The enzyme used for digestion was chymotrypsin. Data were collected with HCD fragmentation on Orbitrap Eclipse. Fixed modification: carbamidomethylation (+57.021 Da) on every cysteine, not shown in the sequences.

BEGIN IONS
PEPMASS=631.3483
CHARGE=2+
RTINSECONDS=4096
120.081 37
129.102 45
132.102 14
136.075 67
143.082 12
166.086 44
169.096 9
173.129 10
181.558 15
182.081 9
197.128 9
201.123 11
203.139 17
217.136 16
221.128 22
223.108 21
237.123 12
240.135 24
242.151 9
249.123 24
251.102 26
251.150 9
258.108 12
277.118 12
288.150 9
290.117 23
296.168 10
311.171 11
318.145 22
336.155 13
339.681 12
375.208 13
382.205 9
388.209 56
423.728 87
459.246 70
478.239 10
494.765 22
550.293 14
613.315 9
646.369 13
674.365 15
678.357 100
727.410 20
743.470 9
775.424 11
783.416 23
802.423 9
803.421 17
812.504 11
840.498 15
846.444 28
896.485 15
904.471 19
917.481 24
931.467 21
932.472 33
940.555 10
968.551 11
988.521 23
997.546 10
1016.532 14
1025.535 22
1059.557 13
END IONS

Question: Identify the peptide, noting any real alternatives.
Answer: HLELGQPAAAAAL
Certainty: 99%
Runners-up: none

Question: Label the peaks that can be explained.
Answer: 132.10 y1 | 203.14 y2 | 240.14 int PAA | 251.15 b2 | 311.17 int PAAA | 339.68 b6^2 | 382.21 int PAAAA | 388.21 b7^2 | 423.73 b8^2 | 459.25 b9^2 | 494.77 b10^2 | 550.29 b5 | 678.36 b6 | 846.44 b8 | 917.48 b9 | 988.52 b10 | 1059.56 b11

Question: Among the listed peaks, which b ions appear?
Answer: b2, b5, b6, b7, b8, b9, b10 and b11.

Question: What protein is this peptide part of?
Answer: 40-kDa huntingtin-associated protein (F8A1, P23610), residues 132 to 144.

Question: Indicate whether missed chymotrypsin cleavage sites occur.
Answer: The enzyme failed to cut after L2 and L4, giving a count of 2.

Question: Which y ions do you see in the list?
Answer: y1 and y2.